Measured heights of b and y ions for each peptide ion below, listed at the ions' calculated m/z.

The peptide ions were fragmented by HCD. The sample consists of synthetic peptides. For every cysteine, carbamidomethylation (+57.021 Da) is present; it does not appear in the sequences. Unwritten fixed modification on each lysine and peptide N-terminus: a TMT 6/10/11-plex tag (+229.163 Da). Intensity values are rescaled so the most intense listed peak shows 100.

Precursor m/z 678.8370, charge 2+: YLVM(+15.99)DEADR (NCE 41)
175.119  100.0% "y1"
290.146  4.0% "y2"
361.183  27.0% "y3"
393.234  67.0% "b1"
490.226  68.0% "y4"
506.318  66.0% "b2"
605.253  11.0% "y5"
605.386  44.0% "b3"
867.448  4.0% "b5"
964.440  1.0% "y8"
996.491  1.0% "b6"

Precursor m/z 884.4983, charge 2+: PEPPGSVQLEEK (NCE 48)
327.223  10.0% "b1"
376.276  46.0% "y1"
456.266  100.0% "b2"
505.318  25.0% "y2"
553.318  12.0% "b3"
634.361  16.0% "y3"
707.393  6.0% "b5"
747.445  13.0% "y4"
794.425  10.0% "b6"
893.493  3.0% "b7"
974.572  2.0% "y6"
1021.552  2.0% "b8"
1118.625  2.0% "y8"
1312.731  2.0% "y10"

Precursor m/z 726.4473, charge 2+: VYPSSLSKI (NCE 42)
329.239  100.0% "b1"
489.360  12.0% "y2"
492.302  37.0% "b2"
576.392  20.0% "y3"
589.355  1.0% "b3"
660.900  1.0% "b8(2+)"
676.387  4.0% "b4"
689.476  6.0% "y4"
763.419  7.0% "b5"
776.508  7.0% "y5"
863.540  7.0% "y6"
876.503  3.0% "b6"
960.593  23.0% "y7"
963.535  2.0% "b7"
1123.656  10.0% "y8"